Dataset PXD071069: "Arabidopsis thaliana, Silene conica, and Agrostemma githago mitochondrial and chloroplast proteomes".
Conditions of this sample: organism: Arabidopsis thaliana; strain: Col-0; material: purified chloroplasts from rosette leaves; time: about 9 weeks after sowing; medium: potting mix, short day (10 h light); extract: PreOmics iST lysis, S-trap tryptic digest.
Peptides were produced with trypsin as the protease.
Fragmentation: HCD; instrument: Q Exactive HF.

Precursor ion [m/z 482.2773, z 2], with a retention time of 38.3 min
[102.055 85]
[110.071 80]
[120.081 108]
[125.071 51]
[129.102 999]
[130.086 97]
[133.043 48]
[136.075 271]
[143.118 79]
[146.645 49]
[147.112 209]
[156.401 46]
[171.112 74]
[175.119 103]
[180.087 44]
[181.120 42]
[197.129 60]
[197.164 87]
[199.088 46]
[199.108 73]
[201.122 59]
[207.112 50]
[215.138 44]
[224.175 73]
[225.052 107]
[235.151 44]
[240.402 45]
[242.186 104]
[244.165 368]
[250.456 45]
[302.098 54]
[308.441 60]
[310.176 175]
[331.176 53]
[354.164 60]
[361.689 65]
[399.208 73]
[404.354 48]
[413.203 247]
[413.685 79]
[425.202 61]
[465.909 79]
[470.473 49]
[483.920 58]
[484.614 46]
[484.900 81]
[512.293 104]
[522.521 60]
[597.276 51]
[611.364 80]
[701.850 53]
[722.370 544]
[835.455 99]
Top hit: KLPTVDYK (confidence 99%)
Modified residues: none
Chemical formula: C45H74N10O13
Mass error: -3.8 ppm
Intensity explained: 50%
Residues the ladder does not order: P3-V5
Assigned peaks: 129.102 = y1-H2O+ | 130.086 = y1-NH3+ | 136.075 = immonium Y | 147.112 = y1+ | 224.175 = b2-H2O+ | 242.186 = b2+ | 310.176 = y2+ | 361.689 = y6++ | 413.203 = int PTVD | 425.202 = y3+ | 722.370 = y6+ | 835.455 = y7+